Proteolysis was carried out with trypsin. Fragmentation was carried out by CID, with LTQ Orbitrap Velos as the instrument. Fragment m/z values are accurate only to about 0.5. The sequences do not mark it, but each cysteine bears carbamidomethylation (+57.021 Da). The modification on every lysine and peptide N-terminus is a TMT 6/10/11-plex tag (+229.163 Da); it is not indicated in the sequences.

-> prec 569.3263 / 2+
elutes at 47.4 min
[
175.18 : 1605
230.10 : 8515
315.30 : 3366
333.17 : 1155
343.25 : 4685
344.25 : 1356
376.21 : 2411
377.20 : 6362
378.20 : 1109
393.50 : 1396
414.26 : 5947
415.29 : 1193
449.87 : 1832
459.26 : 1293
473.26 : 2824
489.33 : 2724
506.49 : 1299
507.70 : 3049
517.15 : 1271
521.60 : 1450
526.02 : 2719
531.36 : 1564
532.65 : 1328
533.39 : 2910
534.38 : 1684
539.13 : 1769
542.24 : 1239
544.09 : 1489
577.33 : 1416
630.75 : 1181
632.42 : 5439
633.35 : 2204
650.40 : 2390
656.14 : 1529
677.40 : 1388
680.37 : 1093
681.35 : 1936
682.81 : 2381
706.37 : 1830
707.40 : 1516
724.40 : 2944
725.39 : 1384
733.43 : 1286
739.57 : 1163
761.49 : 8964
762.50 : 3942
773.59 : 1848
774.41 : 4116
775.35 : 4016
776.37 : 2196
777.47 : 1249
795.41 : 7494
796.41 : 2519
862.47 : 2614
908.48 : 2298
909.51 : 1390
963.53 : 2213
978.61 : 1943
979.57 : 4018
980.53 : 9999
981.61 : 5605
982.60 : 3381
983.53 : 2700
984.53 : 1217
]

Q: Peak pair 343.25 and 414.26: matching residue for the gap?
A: The observed gap, 71.01, agrees with the residue mass of alanine (A), 71.04.

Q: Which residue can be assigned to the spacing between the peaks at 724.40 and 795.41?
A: A difference of 71.01 is observed; it matches alanine (A), residue mass 71.04.

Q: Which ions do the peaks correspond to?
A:
* 175.18 = y(1)
* 377.20 = y(3)
* 577.33 = y(5)
* 724.40 = y(6)
* 795.41 = y(7)
* 343.25 = b(1)
* 414.26 = b(2)
* 632.42 = b(4)
* 761.49 = b(5)
* 862.47 = b(6)
* 963.53 = b(7)
* 706.37 = y(6)-H2O
* 315.30 = a(1)
* 533.39 = a(3)
* 733.43 = a(5)
* 378.20 = y(3) isotope
* 415.29 = b(2) isotope
* 633.35 = b(4) isotope
* 725.39 = y(6) isotope
* 762.50 = b(5) isotope
* 796.41 = y(7) isotope

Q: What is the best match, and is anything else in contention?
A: LAFAETTR
P(correct): 99%

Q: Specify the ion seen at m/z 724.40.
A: Identity of m/z 724.40: y(6) - the last 6 residues (FAETTR), charge 1+.

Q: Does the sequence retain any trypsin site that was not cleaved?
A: No, none.